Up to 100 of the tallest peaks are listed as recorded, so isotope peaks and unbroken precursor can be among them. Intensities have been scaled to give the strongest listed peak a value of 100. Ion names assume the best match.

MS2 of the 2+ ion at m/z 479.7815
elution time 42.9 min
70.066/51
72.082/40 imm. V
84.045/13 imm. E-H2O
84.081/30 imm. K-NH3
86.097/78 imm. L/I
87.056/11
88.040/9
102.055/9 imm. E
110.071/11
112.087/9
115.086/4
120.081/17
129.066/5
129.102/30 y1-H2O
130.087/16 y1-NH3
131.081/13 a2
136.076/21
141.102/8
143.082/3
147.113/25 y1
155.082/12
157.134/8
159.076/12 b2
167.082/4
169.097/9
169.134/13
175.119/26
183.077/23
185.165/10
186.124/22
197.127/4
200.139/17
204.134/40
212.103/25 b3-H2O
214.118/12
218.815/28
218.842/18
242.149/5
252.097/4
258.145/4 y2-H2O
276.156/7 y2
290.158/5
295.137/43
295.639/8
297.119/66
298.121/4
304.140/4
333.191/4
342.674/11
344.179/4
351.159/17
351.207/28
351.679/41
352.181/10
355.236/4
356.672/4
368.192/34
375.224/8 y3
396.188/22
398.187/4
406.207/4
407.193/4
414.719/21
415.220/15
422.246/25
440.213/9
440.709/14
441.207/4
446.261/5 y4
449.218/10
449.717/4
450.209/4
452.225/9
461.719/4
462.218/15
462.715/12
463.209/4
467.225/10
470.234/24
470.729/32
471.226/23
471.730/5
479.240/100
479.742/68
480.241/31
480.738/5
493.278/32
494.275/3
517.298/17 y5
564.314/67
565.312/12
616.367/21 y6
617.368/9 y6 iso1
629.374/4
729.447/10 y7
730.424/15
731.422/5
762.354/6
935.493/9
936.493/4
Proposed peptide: ASALVAAVEK, probability 99%
Mods: none
Monoisotopic mass: 957.5495 Da
Precursor error: -1.1 ppm
Backbone bonds with an ion: 8 of 9
Stretches of unproven order: A1-S2

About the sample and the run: Origin (species): Drosophila melanogaster. Experimental condition: material: flight muscle. The sample was digested using trypsin. Acquisition details: instrument Q Exactive HF, fragmentation HCD.